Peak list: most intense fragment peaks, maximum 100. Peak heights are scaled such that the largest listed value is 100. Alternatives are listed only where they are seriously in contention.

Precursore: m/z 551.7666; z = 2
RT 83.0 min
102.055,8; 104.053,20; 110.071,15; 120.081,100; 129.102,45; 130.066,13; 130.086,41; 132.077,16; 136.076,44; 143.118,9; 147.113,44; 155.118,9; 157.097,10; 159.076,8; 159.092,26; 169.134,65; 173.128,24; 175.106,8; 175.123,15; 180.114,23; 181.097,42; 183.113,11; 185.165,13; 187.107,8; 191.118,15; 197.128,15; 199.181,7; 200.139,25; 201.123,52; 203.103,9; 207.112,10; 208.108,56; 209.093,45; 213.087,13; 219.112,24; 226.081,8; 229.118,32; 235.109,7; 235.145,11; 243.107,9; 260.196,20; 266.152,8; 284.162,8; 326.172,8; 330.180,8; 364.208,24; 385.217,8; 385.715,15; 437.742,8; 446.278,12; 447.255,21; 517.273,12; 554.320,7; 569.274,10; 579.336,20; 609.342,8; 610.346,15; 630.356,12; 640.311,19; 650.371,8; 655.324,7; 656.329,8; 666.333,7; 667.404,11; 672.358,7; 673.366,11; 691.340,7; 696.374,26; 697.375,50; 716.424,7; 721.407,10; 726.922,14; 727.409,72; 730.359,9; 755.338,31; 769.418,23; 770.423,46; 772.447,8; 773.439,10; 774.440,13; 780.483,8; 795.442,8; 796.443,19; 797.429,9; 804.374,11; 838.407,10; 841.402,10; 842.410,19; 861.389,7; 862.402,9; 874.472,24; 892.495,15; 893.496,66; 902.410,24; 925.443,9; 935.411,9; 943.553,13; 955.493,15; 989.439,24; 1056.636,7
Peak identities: 147.113 (y1 +K) | 569.274 (y4 +FM[Oxidation]Q) | 640.311 (y5 +A) | 755.338 (y6 +D) | 902.410 (y7 +F) | 989.439 (y8 +S) | 201.123 (b2 +LS) | 129.102 (y1-H2O) | 130.086 (y1-NH3) | 691.340 (y6-CH4SO) | 838.407 (y7-CH4SO) | 925.443 (y8-CH4SO) | 183.113 (b2-H2O) | 330.180 (b3-H2O) | 173.128 (a2) | 104.053 (imm M) | 120.081 (imm F)
Suggested sequence: LSFDAFM[Oxidation]QK
P(correct): 0.99
Error: +2.0 ppm | Bond coverage: 6 of 8 | Neutral mass: 1101.519 Da

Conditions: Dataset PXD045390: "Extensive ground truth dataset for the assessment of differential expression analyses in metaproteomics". The proteins were cleaved with trypsin. The peptide ions were fragmented by HCD; the mass spectrometer was Orbitrap Exploris 480.